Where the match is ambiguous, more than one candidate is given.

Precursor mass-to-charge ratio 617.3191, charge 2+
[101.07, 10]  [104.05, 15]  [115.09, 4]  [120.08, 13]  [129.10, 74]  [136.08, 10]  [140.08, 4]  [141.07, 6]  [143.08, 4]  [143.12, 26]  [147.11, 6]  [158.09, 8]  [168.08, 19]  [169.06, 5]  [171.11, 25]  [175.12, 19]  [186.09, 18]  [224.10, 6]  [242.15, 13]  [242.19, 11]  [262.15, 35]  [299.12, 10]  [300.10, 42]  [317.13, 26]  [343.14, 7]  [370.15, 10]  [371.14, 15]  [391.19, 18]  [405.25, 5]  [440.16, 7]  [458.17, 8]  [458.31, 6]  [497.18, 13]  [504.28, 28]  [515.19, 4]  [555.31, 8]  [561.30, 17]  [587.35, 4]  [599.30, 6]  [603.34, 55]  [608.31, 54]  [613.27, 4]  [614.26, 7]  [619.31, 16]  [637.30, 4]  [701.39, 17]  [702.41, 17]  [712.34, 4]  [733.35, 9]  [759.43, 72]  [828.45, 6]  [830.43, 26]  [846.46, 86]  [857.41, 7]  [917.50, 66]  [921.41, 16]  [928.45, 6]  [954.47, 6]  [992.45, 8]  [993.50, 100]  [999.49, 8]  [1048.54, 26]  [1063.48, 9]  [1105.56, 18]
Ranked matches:
  QGMASGVVIESR 99%
Molecular formula: C50H88N16O18S | Theoretical neutral mass: 1232.6183 Da | Mass error: +4.3 ppm | Intensity explained: 59% | Protein match: Translation initiation factor IF-2 (infB, Q9KU80) | Precursor neutral mass: 1232.624 Da
What each peak is: [(101.07, "a1"), (104.05, "imm M"), (158.09, "a2"), (168.08, "b2-H2O"), (169.06, "b2-NH3"), (175.12, "y1"), (186.09, "b2"), (262.15, "y2"), (299.12, "b3-H2O"), (300.10, "b3-NH3"), (317.13, "b3"), (370.15, "b4-H2O"), (371.14, "b4-NH3"), (391.19, "y3"), (458.17, "b5-NH3"), (504.28, "y4"), (515.19, "b6-NH3"), (603.34, "y5"), (608.31, "parent-H2O 2+"), (613.27, "b7-H2O"), (614.26, "b7-NH3"), (702.41, "y6"), (712.34, "b8-H2O"), (759.43, "y7"), (828.45, "y8-H2O"), (846.46, "y8"), (917.50, "y9"), (954.47, "b10-H2O"), (1048.54, "y10"), (1105.56, "y11")]

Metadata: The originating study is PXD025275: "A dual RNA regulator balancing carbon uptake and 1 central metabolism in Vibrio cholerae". Source species: Vibrio cholerae O1 biovar El Tor str. N16961. Sample details: material: cell lysate immunoprecipitate; genotype: wild type with SPA-tagged vcdP over-expression plasmid; treatment: anti-FLAG pull-down; medium: LB; time: mid-log phase. enzyme=trypsin. Mass spectrometer: Q Exactive Plus. Fragmentation method: HCD.